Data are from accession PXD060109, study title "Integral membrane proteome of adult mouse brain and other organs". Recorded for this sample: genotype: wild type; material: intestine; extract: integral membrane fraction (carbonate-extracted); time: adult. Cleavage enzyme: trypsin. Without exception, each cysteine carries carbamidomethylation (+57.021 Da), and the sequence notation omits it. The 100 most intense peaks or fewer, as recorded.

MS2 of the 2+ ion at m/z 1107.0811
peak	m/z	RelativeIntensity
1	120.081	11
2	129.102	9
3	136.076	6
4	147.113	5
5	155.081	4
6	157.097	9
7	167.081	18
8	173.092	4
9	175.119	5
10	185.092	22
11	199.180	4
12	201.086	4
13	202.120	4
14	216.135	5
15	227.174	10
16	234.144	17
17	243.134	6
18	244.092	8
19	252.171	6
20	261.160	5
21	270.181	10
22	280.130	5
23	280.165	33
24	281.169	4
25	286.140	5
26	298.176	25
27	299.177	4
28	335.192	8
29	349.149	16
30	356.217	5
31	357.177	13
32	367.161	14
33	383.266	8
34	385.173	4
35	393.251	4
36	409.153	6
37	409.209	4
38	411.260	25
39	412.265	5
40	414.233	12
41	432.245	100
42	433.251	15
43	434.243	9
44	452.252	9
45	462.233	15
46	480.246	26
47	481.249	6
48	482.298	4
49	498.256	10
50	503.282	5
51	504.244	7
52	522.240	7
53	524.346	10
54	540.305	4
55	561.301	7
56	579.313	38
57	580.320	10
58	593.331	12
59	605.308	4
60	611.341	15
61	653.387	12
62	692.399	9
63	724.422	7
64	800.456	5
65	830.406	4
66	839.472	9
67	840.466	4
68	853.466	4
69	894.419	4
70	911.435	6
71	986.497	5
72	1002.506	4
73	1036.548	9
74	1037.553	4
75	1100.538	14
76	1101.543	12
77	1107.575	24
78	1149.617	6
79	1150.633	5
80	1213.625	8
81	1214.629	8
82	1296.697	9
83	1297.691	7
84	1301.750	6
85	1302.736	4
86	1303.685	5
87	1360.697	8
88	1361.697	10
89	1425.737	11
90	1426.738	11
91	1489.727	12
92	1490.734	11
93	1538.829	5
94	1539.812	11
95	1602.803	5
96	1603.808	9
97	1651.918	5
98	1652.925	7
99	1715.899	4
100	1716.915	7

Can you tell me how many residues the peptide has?
Number of residues: 19.

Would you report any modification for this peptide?
Yes. On the peptide: oxidation on M12.

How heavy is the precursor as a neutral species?
First m/z − 1.00728, then × 2: 2212.148 Da.

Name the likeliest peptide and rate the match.
  EAPSILIEFINM[+15.9949]FLFPTSK - 99%

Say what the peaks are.
mz,ion
147.113,y1 +K
234.144,y2 +S
335.192,y3 +T
432.245,y4 +P
579.313,y5 +F
692.399,y6 +L
839.472,y7 +F
986.497,y8 +M[+15.9949]
1100.538,y9 +N
1213.625,y10 +I
1360.697,y11 +F
1489.727,y12 +E
1602.803,y13 +I
1715.899,y14 +L
201.086,b2 +EA
385.173,b4 +PS
498.256,b5 +I
611.341,b6 +L
724.422,b7 +I
853.466,b8 +E
129.102,y1-H2O
216.135,y2-H2O
414.233,y4-H2O
561.301,y5-H2O
1036.548,y9-CH4SO
1296.697,y11-CH4SO
1425.737,y12-CH4SO
1538.829,y13-CH4SO
1651.918,y14-CH4SO
280.130,b3-H2O
367.161,b4-H2O
480.246,b5-H2O
593.331,b6-H2O
173.092,a2
357.177,a4
157.097,int PS-CO
167.081,int PS-H2O
185.092,int PS
199.180,int IL-CO
227.174,int IL
243.134,int IE
261.160,int FI
280.165,int PSI-H2O
286.140,int PTS
298.176,int PSI
356.217,int LIE
409.153,int NM[+15.9949]F
411.260,int PSIL
503.282,int LIEF
504.244,int EFIN
522.240,int FINM[+15.9949]
524.346,int PSILI
653.387,int PSILIE
120.081,imm(F)
281.169,int PSI-H2O M+1
299.177,int PSI M+1
412.265,int PSIL M+1
433.251,y4 M+1
481.249,b5-H2O M+1
580.320,y5 M+1
1037.553,y9-CH4SO M+1
1101.543,y9 M+1
1214.629,y10 M+1
1297.691,y11-CH4SO M+1
1361.697,y11 M+1
1426.738,y12-CH4SO M+1
1490.734,y12 M+1
1603.808,y13 M+1
1652.925,y14-CH4SO M+1
1716.915,y14 M+1